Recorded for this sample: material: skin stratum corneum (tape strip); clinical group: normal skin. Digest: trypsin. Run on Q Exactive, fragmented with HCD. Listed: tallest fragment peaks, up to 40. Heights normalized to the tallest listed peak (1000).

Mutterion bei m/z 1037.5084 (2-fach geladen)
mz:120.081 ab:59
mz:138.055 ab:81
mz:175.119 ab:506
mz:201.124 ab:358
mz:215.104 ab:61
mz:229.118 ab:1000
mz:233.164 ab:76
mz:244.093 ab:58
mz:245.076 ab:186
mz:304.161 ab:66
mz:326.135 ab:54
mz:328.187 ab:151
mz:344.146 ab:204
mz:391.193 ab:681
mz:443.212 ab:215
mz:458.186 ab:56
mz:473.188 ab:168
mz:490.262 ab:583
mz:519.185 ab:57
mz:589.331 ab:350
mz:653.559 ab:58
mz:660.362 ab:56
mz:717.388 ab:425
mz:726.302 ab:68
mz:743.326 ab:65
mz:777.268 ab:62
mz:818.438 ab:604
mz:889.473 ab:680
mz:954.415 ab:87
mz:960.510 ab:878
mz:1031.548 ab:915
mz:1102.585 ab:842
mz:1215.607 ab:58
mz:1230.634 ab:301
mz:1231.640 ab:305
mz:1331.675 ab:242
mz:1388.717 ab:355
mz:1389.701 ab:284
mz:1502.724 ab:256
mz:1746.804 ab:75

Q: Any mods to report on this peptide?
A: Negative.

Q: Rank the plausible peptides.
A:
* VEVDENGTQAAAATGAVVSER (prob. 99%)

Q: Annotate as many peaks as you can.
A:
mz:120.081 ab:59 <none>
mz:138.055 ab:81 <none>
mz:175.119 ab:506 <y1>
mz:201.124 ab:358 <a2>
mz:215.104 ab:61 <int(VD)>
mz:229.118 ab:1000 <b2>
mz:233.164 ab:76 <none>
mz:244.093 ab:58 <int(EN)>
mz:245.076 ab:186 <int(DE)>
mz:304.161 ab:66 <y2>
mz:326.135 ab:54 <int(EVD-H2O)>
mz:328.187 ab:151 <b3>
mz:344.146 ab:204 <int(EVD)>
mz:391.193 ab:681 <y3>
mz:443.212 ab:215 <b4>
mz:458.186 ab:56 <int(VDEN)>
mz:473.188 ab:168 <int(EVDE)>
mz:490.262 ab:583 <y4>
mz:519.185 ab:57 <none>
mz:589.331 ab:350 <y5>
mz:653.559 ab:58 <none>
mz:660.362 ab:56 <y6>
mz:717.388 ab:425 <y7>
mz:726.302 ab:68 <b7-NH3>
mz:743.326 ab:65 <b7>
mz:777.268 ab:62 <none>
mz:818.438 ab:604 <y8>
mz:889.473 ab:680 <y9>
mz:954.415 ab:87 <b9-H2O>
mz:960.510 ab:878 <y10>
mz:1031.548 ab:915 <y11>
mz:1102.585 ab:842 <y12>
mz:1215.607 ab:58 <none>
mz:1230.634 ab:301 <y13>
mz:1231.640 ab:305 <y13+i>
mz:1331.675 ab:242 <none>
mz:1388.717 ab:355 <y15>
mz:1389.701 ab:284 <none>
mz:1502.724 ab:256 <none>
mz:1746.804 ab:75 <none>

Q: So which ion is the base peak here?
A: m/z 229.118 is identified as b2, representing the first 2 residues (VE), charge 1+.

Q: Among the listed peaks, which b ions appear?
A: b2, b3, b4 and b7.

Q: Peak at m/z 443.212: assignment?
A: Peak m/z 443.212 -> b4: the first 4 residues (VEVD), charge 1+.

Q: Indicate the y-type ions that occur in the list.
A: y1, y2, y3, y4, y5, y6, y7, y8, y9, y10, y11, y12, y13 and y15.